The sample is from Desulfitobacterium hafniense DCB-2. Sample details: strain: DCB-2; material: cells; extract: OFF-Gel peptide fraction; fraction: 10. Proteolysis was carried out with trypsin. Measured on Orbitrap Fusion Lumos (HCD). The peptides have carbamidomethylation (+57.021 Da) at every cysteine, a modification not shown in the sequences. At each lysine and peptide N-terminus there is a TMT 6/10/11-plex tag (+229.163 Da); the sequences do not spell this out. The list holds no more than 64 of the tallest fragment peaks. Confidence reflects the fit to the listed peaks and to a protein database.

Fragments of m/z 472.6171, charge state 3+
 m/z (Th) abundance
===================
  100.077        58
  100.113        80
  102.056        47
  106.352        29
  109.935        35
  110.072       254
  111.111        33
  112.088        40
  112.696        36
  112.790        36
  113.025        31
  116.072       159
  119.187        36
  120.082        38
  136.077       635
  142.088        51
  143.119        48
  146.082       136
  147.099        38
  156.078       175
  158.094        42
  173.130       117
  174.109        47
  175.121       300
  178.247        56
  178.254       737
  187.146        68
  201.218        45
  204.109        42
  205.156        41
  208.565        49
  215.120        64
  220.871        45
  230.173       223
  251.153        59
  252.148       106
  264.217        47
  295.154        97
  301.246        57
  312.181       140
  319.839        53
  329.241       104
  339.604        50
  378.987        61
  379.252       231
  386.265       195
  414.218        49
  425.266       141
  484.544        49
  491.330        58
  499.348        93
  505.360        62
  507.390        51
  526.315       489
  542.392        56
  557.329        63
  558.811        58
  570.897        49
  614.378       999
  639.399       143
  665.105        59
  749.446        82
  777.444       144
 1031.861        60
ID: VGLDYLTLHR
Match probability: 99%
Precursor error: +11.2 ppm
Share of listed intensity explained: 54%
Cleavages seen: 9 of 9
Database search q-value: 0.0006
Protein match: UvrABC system protein A (uvrA, B8FYX7)
Organism: Desulfitobacterium hafniense
Observed mass: 1414.829 Da
Peptide ends: one end was not made by the enzyme
Stretches of unproven order: none
Annotation:
  110.072 H immonium
  112.088 R-NH3 immonium
  136.077 Y immonium
  158.094 y1-NH3
  175.121 y1
  230.173 intact tag
  251.153 int. LH
  295.154 y2-NH3
  301.246 a1
  312.181 y2
  329.241 b1
  386.265 b2
  425.266 y3
  499.348 b3
  526.315 y4
  614.378 b4
  639.399 y5
  749.446 a5
  777.444 b5